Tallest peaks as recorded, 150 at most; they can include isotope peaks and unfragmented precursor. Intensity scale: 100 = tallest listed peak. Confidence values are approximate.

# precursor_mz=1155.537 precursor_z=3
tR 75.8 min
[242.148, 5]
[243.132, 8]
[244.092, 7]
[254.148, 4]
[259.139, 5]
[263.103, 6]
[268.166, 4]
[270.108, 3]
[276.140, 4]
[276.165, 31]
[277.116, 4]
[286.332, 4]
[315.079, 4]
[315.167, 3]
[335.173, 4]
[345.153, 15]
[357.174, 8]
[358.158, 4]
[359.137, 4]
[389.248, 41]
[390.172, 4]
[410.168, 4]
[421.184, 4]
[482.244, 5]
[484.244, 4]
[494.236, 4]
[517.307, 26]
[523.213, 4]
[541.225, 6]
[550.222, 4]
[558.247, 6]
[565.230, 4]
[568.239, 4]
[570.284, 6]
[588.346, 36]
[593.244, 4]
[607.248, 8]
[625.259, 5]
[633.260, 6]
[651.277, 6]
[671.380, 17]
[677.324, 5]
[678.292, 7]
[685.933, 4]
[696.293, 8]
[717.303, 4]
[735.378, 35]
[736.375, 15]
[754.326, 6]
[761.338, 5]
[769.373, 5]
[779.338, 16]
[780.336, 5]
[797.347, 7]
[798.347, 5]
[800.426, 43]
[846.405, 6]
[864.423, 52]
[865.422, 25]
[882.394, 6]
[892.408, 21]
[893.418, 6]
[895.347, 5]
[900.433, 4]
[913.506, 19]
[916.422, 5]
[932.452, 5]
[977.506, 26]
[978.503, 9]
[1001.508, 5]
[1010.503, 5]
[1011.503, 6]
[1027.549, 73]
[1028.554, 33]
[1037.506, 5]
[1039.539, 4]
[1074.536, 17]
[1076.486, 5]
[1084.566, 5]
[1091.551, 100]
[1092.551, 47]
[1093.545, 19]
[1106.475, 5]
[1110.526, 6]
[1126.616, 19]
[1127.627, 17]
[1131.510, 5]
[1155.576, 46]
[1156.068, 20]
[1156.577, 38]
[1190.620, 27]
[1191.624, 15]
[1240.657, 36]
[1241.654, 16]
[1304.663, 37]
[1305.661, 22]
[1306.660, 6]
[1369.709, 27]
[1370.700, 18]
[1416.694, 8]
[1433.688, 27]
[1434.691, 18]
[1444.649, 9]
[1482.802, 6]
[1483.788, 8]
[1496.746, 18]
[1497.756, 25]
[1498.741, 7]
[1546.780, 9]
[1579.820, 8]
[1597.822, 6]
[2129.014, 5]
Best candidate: GASFFDATLTDSNFENSNLENVNLEM(ox)AQLTR (prob. 0.99)
Modifications: oxidation on M26 | Formula: C147H226N40O55S | Calculated monoisotopic mass: 3463.5838 Da | Matched intensity: 72% | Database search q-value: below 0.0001 | Species: Phaeodactylum tricornutum | Measured neutral mass: 3463.589 Da | Residues whose order the peaks leave open: G1-D6, L9-N18, T30-R31
Annotated peaks:
242.148  internal-QL
243.132  internal-LE
244.092  internal-EN
259.139  y2-NH3
263.103  internal-FD
276.165  y2
277.116  internal-FE
315.167  internal-SNL
345.153  b4-H2O
357.174  internal-NLE
389.248  y3
410.168  internal-FFD
517.307  y4
588.346  y5
607.248  b6-H2O
625.259  b6
671.380  y6-CH4SO
678.292  b7-H2O
696.293  b7
735.378  y6
736.375  y6 13C
779.338  b8-H2O
780.336  b8-H2O 13C
797.347  b8
798.347  b8 13C
800.426  y7-CH4SO
846.405  y7-H2O
864.423  y7
865.422  y7 13C
892.408  b9-H2O
893.418  b9-H2O 13C
913.506  y8-CH4SO
977.506  y8
978.503  y8 13C
1027.549  y9-CH4SO
1028.554  y9-CH4SO 13C
1074.536  y9-NH3
1091.551  y9
1092.551  y9 13C
1093.545  y9 13C2
1126.616  y10-CH4SO
1127.627  y10-CH4SO 13C
1190.620  y10
1191.624  y10 13C
1240.657  y11-CH4SO
1241.654  y11-CH4SO 13C
1304.663  y11
1305.661  y11 13C
1306.660  y11 13C2
1369.709  y12-CH4SO
1416.694  y12-NH3
1433.688  y12
1434.691  y12 13C
1546.780  y13

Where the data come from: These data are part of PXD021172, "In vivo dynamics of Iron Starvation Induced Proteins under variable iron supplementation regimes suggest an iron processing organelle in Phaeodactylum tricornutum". organism=Phaeodactylum tricornutum. Recorded for this sample: material: cells. Protease for the digest: trypsin. Mass spectrometer used: Q Exactive Plus.